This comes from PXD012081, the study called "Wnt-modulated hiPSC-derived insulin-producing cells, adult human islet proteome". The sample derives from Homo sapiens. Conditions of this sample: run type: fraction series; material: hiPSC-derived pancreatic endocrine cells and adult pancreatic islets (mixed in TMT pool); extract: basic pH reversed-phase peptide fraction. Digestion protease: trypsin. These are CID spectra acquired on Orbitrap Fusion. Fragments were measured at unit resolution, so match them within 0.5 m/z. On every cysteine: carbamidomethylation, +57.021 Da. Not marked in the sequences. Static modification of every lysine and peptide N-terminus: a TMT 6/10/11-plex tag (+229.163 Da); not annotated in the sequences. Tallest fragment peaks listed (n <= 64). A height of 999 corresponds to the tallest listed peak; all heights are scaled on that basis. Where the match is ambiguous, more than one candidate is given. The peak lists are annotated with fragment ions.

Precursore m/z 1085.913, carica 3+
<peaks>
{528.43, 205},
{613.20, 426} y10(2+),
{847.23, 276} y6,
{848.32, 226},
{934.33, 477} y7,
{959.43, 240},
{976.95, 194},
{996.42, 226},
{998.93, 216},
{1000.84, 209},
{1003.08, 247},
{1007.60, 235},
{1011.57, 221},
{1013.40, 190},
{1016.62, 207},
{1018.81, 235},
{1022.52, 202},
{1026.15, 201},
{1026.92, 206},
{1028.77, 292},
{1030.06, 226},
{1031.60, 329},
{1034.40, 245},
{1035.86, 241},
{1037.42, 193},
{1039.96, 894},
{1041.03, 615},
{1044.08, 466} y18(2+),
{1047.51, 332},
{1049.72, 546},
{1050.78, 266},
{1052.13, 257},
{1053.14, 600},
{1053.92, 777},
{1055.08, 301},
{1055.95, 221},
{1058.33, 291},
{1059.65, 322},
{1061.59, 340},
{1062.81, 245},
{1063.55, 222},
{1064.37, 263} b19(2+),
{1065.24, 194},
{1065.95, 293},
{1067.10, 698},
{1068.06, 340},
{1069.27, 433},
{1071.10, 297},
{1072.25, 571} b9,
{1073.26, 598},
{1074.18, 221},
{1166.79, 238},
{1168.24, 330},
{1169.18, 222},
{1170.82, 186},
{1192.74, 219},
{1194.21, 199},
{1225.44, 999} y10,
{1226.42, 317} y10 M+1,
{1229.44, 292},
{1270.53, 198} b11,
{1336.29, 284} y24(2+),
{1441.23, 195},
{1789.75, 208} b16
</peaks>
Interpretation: GLQGPGLGYPTSSTEDLQPGHSSASLIK
Reliability: 90%
Next best: none
Molecular formula: C137[13C]8H233N35[15N]2O47
Calculated mass: 3254.7189 Da
Explained intensity: 22%
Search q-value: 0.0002
Protein's organism: Homo sapiens
Neutral mass: 3254.717 Da
Order taken from the database: G1-G4, P5-Y9, S12-D16, L17-Q18, G20-H21, S23-K28